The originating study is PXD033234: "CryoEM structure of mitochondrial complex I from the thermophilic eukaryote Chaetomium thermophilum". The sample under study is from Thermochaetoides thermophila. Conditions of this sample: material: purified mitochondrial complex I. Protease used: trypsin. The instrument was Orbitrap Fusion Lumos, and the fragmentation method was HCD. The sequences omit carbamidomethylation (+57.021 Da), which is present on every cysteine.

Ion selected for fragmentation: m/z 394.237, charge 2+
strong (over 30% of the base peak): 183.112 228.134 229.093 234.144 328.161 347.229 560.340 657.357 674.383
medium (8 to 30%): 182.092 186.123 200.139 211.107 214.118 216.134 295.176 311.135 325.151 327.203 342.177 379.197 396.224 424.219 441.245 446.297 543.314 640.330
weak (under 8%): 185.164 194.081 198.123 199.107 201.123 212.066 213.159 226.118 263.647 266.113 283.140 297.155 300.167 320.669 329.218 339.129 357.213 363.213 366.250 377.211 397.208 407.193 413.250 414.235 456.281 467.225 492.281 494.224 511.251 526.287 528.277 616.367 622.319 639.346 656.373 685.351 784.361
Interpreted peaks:
y2: 234.144
y3: 347.229
y4: 446.297
y5: 560.340
y6: 674.383
b2: 228.134
b3: 342.177
b4: 441.245
y2-H2O: 216.134
y3-H2O: 329.218
y5-NH3: 543.314
y6-H2O: 656.373
y6-NH3: 657.357
b2-NH3: 211.107
b3-NH3: 325.151
b4-NH3: 424.219
a2: 200.139
a4: 413.250
LS-H2O internal: 183.112
VL-CO internal: 185.164
NV-CO internal: 186.123
LS internal: 201.123
VL internal: 213.159
NV internal: 214.118
NN internal: 229.093
NVL internal: 327.203
NNV internal: 328.161
NVLS internal: 414.235
Shortlist:
1) LNNVLSK - 0.99
Modified residues: none
Calculated monoisotopic mass: 786.4600 Da
Bond coverage: 5 of 6
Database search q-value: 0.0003
Organism: Chaetomium thermophilum
Measured neutral mass: 786.459 Da